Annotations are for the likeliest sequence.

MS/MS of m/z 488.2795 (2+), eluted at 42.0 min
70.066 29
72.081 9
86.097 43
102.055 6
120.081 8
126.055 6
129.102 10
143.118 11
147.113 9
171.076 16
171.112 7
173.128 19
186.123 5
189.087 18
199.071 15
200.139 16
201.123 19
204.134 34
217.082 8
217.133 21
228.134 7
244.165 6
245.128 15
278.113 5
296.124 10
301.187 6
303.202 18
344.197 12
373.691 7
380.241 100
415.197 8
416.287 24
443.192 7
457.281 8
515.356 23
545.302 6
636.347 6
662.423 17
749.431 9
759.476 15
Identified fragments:
| m/z | ion |
|---|---|
| 70.07 | imm(P) |
| 72.08 | imm(V) |
| 86.10 | imm(L/I) |
| 102.06 | a1 |
| 120.08 | imm(F) |
| 129.10 | y1-H2O |
| 147.11 | y1 |
| 186.12 | y2-H2O |
| 189.09 | a2 |
| 199.07 | b2-H2O |
| 204.13 | y2 |
| 217.08 | b2 |
| 217.13 | internal-PF-CO |
| 245.13 | internal-PF |
| 296.12 | b3-H2O |
| 303.20 | y3 |
| 344.20 | internal-PFV |
| 380.24 | y7^2 |
| 416.29 | y4 |
| 443.19 | b4-H2O |
| 457.28 | internal-PFVL |
| 515.36 | y5 |
| 662.42 | y6 |
| 759.48 | y7 |
Best match: ESPFVLVGK
Posterior probability: 0.99
Calculated monoisotopic mass: 974.5437 Da; Precursor mass error: +0.8 ppm; Backbone bonds with an ion: 7 of 8; Protein: Cytosol aminopeptidase (PSYICH_LOCUS6990, A0A9P0CPN5); Residues: 269-277; Observed mass: 974.544 Da; Order taken from the database: E1-S2

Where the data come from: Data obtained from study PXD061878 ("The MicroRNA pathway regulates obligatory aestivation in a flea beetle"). The biological material was derived from Psylliodes chrysocephalus. Recorded for this sample: material: whole body, adult females (pool of 4). For digestion, trypsin was used. The spectra come from Q Exactive, and fragmentation was by HCD.